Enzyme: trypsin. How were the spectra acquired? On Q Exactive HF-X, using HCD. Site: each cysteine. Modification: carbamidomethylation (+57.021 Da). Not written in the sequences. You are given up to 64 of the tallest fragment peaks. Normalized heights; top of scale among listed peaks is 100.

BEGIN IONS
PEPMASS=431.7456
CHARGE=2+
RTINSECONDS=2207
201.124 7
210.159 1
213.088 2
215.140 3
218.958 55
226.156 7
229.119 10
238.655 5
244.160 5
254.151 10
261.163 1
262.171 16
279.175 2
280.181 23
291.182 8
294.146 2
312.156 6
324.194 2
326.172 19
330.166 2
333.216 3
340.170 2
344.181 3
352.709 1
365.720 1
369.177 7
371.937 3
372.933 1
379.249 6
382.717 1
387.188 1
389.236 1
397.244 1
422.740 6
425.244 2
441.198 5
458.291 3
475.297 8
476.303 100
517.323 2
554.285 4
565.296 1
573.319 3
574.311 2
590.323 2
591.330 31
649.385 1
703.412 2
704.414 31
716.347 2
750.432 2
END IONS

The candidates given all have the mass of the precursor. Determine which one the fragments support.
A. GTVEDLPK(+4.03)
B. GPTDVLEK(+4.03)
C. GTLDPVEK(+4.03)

The answer is C.

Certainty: 0.99
Marked peaks:
int LD-CO: 201.124
int DP: 213.088
int TL: 215.140
int LD: 229.119
y4++: 238.655
b3-H2O: 254.151
y2-H2O: 262.171
y2: 280.181
int DPV: 312.156
int LDP: 326.172
int TLD: 330.166
y6++: 352.709
b4-H2O: 369.177
y3: 379.249
b4: 387.188
precursor-H2O++: 422.740
int LDPV: 425.244
int DPVE: 441.198
y4-H2O: 458.291
y4: 476.303
b6-H2O: 565.296
y5-H2O: 573.319
y5: 591.330
y6: 704.414